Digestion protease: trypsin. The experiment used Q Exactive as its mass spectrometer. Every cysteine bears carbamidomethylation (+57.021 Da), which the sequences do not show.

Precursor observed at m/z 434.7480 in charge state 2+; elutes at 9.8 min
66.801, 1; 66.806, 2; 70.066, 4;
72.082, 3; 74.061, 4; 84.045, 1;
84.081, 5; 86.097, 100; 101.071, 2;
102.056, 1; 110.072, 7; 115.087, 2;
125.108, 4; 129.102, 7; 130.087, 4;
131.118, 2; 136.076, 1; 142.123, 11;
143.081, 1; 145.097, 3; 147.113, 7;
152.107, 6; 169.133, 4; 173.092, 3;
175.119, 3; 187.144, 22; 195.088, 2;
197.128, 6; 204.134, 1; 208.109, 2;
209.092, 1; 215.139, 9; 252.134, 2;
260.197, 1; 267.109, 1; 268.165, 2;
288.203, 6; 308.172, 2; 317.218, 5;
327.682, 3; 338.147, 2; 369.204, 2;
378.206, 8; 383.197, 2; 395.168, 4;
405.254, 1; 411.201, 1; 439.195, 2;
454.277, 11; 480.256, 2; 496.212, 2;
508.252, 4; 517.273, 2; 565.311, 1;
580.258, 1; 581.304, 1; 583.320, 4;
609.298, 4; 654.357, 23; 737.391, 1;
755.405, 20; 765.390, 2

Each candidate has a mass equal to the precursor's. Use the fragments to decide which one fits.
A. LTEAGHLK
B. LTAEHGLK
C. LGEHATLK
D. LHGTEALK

LTAEHGLK, option B. Matched b and y ions stand at 9 for A, 11 for B, 6 for C and 6 for D.

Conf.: 0.99
Matched peaks:
immonium T	74.061
immonium E-H2O	84.045
immonium K-NH3	84.081
immonium L/I	86.097
immonium E	102.056
immonium H	110.072
y1-H2O+	129.102
y1-NH3+	130.087
internal-TA-CO	145.097
y1+	147.113
internal-TA	173.092
a2+	187.144
internal-HG	195.088
b2-H2O+	197.128
b2+	215.139
y2+	260.197
internal-EH	267.109
b3-H2O+	268.165
internal-HGL	308.172
y3+	317.218
y6++	327.682
internal-AEH	338.147
y7-H2O++	369.204
y7++	378.206
internal-AEHG	395.168
internal-TAEH	439.195
y4+	454.277
y5-H2O+	565.311
a6+	581.304
y5+	583.320
b6+	609.298
y6+	654.357
y7-H2O+	737.391
y7+	755.405